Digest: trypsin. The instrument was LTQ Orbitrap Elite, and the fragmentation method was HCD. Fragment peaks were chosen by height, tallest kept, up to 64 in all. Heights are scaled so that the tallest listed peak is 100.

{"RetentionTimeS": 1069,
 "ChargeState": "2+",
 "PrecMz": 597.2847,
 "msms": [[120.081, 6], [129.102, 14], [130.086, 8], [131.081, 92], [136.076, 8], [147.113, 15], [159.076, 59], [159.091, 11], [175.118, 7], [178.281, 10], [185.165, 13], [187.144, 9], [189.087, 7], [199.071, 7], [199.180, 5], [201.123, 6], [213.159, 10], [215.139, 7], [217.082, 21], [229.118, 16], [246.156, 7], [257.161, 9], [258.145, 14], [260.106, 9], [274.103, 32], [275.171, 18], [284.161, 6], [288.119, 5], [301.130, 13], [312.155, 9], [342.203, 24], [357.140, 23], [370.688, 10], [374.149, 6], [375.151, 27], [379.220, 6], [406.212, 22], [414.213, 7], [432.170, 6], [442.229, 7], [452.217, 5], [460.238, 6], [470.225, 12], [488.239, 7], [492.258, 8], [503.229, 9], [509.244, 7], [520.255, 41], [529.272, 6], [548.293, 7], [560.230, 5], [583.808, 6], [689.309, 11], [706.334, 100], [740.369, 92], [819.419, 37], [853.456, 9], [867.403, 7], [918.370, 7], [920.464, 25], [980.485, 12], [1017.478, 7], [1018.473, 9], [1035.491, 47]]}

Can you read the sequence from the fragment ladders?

With a charge of 2+, the precursor at m/z 597.2847 amounts to 1192.555 Da as a neutral molecule.

Series: y; read from: C-terminus; start: water plus a proton (19.018):
y1 147.113: +128.095 = K
y2 275.171: +128.058 = Q
y3 406.212: +131.041 = M
y4 520.255: +114.043 = N
y5 706.334: +186.079 = W
y6 819.419: +113.085 = L/I
y7 920.464: +101.045 = T
y8 1035.491: +115.027 = D
Intact peptide (MH+) less the final y ion: 158.07 = a gap that fits A + S, or G + T (order open)

Reading from the N-terminal end, the b series starts at a proton (1.007):
b2 159.076: +158.069 = a gap that fits A + S, or G + T (order open)
b3 274.103: +115.027 = D
b4 375.151: +101.048 = T
b5 488.239: +113.088 = L/I

The steps fix (158.069 Da)DTLWNMQK, where a mass stands for residues that they leave open. L stands for leucine or isoleucine, which have the same mass.

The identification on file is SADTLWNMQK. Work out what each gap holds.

158.069: SA, 158.069 by calculation
The whole peptide comes to 1192.555 Da, against 1192.555 measured.

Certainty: 0.99
Marked peaks: 129.102 is y1-H2O; 130.086 is y1-NH3; 131.081 is a2; 147.113 is y1; 159.076 is b2; 159.091 is Imm-W; 187.144 is int. TL-CO; 189.087 is int. DT-CO; 199.071 is int. DT-H2O; 215.139 is int. TL; 217.082 is int. DT; 257.161 is y2-H2O; 258.145 is y2-NH3; 260.106 is int. MQ; 274.103 is b3; 275.171 is y2; 288.119 is int. ADT; 301.130 is int. WN; 357.140 is b4-H2O; 374.149 is int. NMQ; 375.151 is b4; 406.212 is y3; 414.213 is int. LWN; 432.170 is int. WNM; 460.238 is a5; 470.225 is b5-H2O; 488.239 is b5; 503.229 is y4-NH3; 509.244 is y8-H2O^2; 520.255 is y4; 560.230 is int. WNMQ; 689.309 is y5-NH3; 706.334 is y5; 819.419 is y6; 920.464 is y7; 1017.478 is y8-H2O; 1018.473 is y8-NH3; 1035.491 is y8
Probable second peptide in the scan: IDIIPNPQER [z=2] - 175.118 is y1; 229.118 is b2; 342.203 is b3; 529.272 is y4; 740.369 is y6; 853.456 is y7